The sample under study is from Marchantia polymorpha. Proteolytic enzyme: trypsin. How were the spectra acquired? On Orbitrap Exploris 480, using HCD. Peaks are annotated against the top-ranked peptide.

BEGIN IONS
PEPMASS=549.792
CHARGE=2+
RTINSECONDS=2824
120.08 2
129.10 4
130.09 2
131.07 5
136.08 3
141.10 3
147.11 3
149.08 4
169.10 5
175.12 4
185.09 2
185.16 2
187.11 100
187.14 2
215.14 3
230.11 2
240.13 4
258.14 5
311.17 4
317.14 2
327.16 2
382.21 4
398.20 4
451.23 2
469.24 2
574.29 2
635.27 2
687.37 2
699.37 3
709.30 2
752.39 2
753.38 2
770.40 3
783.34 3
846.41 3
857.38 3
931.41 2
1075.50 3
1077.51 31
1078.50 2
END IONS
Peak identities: 169.10 = y2-H2O, 185.09 = int SP, 187.11 = y2, 187.14 = a2, 215.14 = b2, 230.11 = int TQ, 240.13 = y3-H2O, 258.14 = y3, 311.17 = y4-H2O, 317.14 = int TQS, 327.16 = int SPAA, 382.21 = int PAAAA, 699.37 = b7, 752.39 = b8-H2O, 753.38 = b8-NH3, 770.40 = b8
Top candidate: LTTQSPAAAAPA [highly likely]
Chemical formula: C47H79N13O17
Bonds covered: 5 of 11
Precursor neutral mass: 1097.569 Da
Peptide ends: one end was not made by the enzyme